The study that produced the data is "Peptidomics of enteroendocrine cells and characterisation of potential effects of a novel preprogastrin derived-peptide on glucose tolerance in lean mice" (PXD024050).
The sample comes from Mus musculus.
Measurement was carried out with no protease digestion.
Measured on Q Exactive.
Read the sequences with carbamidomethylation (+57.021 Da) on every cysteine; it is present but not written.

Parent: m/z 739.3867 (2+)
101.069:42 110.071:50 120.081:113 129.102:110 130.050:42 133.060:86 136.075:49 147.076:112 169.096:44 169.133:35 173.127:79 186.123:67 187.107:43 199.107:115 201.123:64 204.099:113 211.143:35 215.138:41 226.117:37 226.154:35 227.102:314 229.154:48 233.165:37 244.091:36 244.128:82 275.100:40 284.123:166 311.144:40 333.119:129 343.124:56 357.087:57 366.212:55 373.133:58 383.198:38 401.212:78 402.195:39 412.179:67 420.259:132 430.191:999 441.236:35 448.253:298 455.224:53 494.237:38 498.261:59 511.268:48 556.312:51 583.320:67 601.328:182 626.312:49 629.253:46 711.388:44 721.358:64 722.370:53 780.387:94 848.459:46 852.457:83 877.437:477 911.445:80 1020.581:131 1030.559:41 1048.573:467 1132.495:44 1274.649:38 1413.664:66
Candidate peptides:
1. SLGKGSAPPGPVPEGQ (prob. 90%)
Theoretical neutral mass: 1476.7573 Da | Error: +1.1 ppm | Bond coverage: 7 of 15 | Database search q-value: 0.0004 | From protein: Glutathione S-transferase omega-1 (Gsto1, O09131) | Protein positions: 8-23 | Species: Mus musculus | Stretches of unproven order: S1-L2, G3-A7, P9-G10, P11-V12, P13-E14
Fragment ions: 130.050 = y1-17, 147.076 = y1, 169.096 = internal AP, 173.127 = a2, 186.123 = internal GK, 199.107 = internal PE-28, 201.123 = b2, 204.099 = y2, 227.102 = internal PE, 284.123 = internal PEG, 412.179 = y4-18, 430.191 = y4, 448.253 = internal PPGPV, 583.320 = b7-18, 601.328 = b7, 626.312 = y6, 780.387 = y8, 852.457 = b10, 877.437 = y9, 1020.581 = a12, 1030.559 = b12-18, 1048.573 = b12